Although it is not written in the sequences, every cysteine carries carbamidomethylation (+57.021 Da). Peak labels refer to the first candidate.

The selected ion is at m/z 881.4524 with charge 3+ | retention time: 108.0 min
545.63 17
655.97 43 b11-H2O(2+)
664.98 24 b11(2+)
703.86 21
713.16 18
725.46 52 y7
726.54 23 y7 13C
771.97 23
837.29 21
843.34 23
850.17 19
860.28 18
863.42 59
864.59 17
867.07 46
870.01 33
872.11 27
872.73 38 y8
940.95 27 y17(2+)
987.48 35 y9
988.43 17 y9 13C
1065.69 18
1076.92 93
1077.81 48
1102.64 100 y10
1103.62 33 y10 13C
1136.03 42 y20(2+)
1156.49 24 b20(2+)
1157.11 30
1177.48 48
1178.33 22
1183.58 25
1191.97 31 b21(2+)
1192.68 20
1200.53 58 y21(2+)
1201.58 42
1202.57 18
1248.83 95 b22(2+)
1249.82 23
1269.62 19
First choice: NEEYNLLHTITLVDDFGSIHALK
Confidence: 99%
Error: -1.3 ppm | Backbone bonds with an ion: 11 of 22

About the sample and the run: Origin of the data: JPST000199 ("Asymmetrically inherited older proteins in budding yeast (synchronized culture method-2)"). Material from Saccharomyces cerevisiae was analysed. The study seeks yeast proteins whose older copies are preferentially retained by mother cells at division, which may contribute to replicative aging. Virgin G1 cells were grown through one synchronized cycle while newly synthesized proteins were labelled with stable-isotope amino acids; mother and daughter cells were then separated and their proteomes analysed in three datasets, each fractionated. Recorded for this sample: run type: fraction series; material: daughter cells; time: one synchronized cell cycle from virgin G1 cells; fraction: 5. Enzyme used for proteolysis: trypsin. Instrument: LTQ Orbitrap. Expect fragment mass errors of up to 0.5 m/z.